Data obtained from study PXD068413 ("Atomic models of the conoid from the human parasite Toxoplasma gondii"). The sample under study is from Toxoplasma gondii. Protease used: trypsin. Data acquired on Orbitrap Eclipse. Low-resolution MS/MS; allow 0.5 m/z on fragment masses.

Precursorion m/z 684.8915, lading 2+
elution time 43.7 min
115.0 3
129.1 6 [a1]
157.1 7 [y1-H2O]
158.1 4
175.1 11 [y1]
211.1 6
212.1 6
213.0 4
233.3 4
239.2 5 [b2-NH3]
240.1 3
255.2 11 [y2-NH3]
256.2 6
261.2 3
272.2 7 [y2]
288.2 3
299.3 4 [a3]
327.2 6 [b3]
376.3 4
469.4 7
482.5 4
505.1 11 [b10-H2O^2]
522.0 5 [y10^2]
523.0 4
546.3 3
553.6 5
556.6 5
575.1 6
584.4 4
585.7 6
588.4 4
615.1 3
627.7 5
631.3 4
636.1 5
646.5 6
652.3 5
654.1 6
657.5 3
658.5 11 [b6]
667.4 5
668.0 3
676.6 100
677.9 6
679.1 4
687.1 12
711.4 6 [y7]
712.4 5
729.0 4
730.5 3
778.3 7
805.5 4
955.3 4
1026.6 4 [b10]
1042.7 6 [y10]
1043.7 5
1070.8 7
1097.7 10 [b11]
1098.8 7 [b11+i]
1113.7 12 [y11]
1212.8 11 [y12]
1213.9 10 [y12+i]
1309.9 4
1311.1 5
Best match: RVAPSFPLSAAPR
Confidence in the match: 0.99
Other possibilities: nothing close
Molecular formula: C62H101N19O16; Matched intensity: 33%; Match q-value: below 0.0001; Measured neutral mass: 1367.768 Da